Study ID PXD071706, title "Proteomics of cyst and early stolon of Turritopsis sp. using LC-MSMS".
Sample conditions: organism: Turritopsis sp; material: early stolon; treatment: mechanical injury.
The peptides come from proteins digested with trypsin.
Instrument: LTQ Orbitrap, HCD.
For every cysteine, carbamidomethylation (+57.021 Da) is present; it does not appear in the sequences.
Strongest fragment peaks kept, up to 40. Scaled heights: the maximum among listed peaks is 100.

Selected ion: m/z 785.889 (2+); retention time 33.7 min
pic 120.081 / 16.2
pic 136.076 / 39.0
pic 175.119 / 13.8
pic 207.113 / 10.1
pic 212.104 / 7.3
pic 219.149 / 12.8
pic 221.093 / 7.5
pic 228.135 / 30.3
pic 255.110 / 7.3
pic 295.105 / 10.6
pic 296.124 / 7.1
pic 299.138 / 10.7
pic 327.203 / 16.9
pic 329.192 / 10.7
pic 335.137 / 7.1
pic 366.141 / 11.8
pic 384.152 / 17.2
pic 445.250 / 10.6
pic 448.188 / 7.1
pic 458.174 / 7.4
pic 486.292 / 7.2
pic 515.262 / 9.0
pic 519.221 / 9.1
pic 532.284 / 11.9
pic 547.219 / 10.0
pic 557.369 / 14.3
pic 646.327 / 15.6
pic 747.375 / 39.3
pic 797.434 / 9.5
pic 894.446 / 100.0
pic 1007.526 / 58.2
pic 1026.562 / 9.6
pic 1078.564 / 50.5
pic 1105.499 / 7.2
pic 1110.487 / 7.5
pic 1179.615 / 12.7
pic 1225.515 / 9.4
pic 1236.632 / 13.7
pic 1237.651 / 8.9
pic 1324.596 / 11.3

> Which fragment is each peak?
175.12  y1 +R
445.25  y5
532.28  y6 +S
646.33  y7 +N
747.38  y8 +T
894.45  y9 +F
1007.53  y10 +I
1078.56  y11 +A
1179.62  y12 +T
1236.63  y13 +G
221.09  b2 +YG
335.14  b3 +N
515.26  y6-NH3
547.22  b6-NH3
120.08  imm. F
136.08  imm. Y

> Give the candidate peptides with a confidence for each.
1. YGNGTAIFTNSGAAAR [99%]

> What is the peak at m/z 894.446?
The peak at m/z 894.446 is assigned to y9, which represents the last 9 residues (FTNSGAAAR), charge 1+.

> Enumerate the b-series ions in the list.
b2 and b3.

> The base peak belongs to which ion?
The peak at m/z 894.446 is assigned to y9, which represents the last 9 residues (FTNSGAAAR), charge 1+.